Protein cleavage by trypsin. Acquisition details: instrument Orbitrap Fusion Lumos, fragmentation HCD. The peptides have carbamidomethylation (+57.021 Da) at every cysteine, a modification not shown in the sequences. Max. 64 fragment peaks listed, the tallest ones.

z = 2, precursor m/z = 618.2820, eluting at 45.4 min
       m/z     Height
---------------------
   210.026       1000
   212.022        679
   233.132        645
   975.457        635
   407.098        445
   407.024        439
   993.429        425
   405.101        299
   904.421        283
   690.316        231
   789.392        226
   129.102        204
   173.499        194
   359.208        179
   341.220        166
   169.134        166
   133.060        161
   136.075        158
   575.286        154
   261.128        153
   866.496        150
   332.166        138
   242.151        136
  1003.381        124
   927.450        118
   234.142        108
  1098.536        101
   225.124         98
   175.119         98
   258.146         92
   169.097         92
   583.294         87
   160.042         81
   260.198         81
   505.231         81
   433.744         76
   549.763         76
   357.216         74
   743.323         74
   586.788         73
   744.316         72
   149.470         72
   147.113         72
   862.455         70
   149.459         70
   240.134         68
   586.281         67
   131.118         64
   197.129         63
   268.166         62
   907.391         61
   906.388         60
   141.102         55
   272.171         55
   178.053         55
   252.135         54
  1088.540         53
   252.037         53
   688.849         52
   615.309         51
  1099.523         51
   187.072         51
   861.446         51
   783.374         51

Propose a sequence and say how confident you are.
M(+15.99)IADVDTDSPR (prob. 99%)

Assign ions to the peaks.
a2 at 233.132, y9 at 975.457, y8 at 904.421, y6 at 690.316, y7 at 789.392, y3 at 359.208, y5 at 575.286, b2 at 261.128, b3 at 332.166, y1 at 175.119, b7-H2O at 744.316, b2-CH4SO at 197.129, y2 at 272.171, y10 at 1088.540

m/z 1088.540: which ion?
That's y10 at m/z 1088.540, in other words the last 10 residues (IADVDTDSPR), charge 1+.

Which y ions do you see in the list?
y1, y2, y3, y5, y6, y7, y8, y9 and y10.

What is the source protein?
Apoptosis regulator BAX (Bax, Q07813), residues 79 to 89.

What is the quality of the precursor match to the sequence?
Calculated m/z: 618.2823; error: -0.4 ppm.